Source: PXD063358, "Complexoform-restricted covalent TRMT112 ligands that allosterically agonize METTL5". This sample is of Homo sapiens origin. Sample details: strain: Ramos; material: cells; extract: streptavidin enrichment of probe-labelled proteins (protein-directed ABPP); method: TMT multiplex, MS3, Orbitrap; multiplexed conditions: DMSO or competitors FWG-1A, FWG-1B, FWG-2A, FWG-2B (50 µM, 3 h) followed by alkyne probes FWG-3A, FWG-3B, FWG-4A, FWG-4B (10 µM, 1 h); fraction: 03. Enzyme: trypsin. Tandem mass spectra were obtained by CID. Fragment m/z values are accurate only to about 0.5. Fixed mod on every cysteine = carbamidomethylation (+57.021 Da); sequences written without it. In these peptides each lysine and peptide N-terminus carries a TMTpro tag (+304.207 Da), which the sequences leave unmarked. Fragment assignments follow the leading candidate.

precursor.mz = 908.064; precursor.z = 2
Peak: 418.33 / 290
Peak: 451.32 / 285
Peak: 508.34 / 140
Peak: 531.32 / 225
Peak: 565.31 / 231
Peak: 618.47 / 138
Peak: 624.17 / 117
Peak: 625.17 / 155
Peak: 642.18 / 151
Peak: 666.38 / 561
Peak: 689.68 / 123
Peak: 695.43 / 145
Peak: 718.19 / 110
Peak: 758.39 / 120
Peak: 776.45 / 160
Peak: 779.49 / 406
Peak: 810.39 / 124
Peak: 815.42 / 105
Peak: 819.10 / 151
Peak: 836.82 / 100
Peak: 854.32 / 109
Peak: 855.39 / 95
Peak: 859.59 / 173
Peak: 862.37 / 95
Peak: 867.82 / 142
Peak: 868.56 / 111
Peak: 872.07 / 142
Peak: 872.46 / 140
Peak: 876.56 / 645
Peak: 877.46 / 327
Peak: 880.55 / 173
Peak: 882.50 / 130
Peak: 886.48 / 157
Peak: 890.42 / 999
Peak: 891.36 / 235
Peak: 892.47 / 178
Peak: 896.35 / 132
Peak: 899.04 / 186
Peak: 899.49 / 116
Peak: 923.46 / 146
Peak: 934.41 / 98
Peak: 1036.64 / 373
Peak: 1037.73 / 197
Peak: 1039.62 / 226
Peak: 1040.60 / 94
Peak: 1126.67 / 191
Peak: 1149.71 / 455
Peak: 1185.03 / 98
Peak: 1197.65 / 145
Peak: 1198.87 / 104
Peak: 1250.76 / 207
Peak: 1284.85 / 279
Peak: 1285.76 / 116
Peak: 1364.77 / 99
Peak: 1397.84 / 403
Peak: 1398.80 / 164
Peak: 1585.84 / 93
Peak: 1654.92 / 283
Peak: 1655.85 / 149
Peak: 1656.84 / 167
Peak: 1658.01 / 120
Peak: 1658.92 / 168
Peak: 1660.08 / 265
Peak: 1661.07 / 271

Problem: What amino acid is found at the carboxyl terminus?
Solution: K = lysine.

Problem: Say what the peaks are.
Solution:
ion	m/z
y_1	451.32
y_2	508.34
y_3	565.31
y_4	666.38
y_5	779.49
y_7	1039.62
y_8	1126.67
y_9	1197.65
y_10	1284.85
y_11	1397.84
b_1	418.33
b_2	531.32
b_3	618.47
b_5	776.45
b_6	923.46
b_7	1036.64
b_8	1149.71
b_9	1250.76
b_11	1364.77
b_5-H2O	758.39
precursor-H2O(2+)	899.04
b_7 13C	1037.73
y_7 13C	1040.60
y_10 13C	1285.76
y_11 13C	1398.80

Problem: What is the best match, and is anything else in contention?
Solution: LLSASFLLTGGK (very high)